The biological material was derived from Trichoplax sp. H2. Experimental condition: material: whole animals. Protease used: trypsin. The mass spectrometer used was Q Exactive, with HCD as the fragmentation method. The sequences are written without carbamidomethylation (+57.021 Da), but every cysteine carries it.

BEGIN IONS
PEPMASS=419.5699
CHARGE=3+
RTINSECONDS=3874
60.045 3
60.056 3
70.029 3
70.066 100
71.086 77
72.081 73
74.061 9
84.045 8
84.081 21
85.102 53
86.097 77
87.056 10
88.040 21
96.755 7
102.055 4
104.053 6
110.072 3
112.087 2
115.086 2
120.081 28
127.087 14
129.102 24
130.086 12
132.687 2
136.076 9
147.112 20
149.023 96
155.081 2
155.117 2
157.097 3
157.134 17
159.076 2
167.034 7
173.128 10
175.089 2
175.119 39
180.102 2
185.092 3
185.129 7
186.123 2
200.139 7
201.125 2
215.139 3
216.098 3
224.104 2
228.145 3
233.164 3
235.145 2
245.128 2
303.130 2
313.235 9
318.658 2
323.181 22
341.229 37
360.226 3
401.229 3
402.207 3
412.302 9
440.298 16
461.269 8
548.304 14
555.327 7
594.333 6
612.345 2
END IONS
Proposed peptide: RALVDGPSTNVK
Reliability: secure
Also possible: none close
Mods: none
Theoretical neutral mass: 1255.6884 Da
Precursor mass error: -0.5 ppm
Backbone bonds with an ion: 9 of 11
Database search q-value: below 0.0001
Protein match: Large ribosomal subunit protein eL14 (TRIADDRAFT_37572, B3RVP0)
Residues: 35-46
Precursor neutral mass: 1255.688 Da
Residues the ladder does not order: R1-A2, N10-V11
Ion assignments:
ion	m/z
immonium S	60.045
immonium P	70.066
immonium V	72.081
y1(2+)	74.061
immonium K-NH3	84.081
immonium L/I	86.097
immonium N	87.056
immonium D	88.040
immonium R-NH3	112.087
int(GP-CO)	127.087
y1-H2O	129.102
y1-NH3	130.086
y1	147.112
int(GP)	155.081
int(PS-CO)	157.097
int(AL-CO)	157.134
int(PS)	185.092
int(AL)	185.129
int(TN)	216.098
b2	228.145
int(STN)	303.130
a3	313.235
y6(2+)	323.181
b3	341.229
y3	360.226
a4	412.302
b4	440.298
y4	461.269
y5	548.304
b5	555.327
b6-H2O	594.333
b6	612.345